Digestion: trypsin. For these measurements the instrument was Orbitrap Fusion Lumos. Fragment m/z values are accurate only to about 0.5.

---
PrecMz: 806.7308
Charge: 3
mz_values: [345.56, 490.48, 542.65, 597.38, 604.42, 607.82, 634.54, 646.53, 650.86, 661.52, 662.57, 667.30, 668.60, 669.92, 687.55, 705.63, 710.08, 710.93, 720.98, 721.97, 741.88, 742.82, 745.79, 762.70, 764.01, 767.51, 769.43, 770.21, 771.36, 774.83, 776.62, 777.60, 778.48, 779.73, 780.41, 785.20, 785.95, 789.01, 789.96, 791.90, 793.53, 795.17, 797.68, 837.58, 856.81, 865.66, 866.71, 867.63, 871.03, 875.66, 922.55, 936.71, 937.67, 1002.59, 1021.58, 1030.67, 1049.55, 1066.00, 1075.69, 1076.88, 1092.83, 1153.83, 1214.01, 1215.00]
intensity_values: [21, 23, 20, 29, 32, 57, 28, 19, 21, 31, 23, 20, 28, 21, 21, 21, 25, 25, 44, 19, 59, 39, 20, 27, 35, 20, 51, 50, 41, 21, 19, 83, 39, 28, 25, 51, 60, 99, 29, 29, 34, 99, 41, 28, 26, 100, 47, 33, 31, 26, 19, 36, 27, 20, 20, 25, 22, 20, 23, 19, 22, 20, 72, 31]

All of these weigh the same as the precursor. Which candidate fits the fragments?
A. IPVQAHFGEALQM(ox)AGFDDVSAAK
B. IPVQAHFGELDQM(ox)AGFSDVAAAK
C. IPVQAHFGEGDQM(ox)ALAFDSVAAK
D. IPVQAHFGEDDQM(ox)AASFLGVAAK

B

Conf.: 99%
Explained peaks: y7 661.52; y9 865.66; y10 936.71; y11²⁺ 542.65; y15²⁺ 785.20; y22³⁺ 769.43; b6 646.53; b7 793.53; b9²⁺ 490.48; b10 1092.83; b11²⁺ 604.42; b12²⁺ 668.60; b13²⁺ 741.88; b14²⁺ 777.60; b20²⁺ 1066.00; b10-NH3 1075.69; y9 13C 866.71; y10 13C 937.67; b10-NH3 13C 1076.88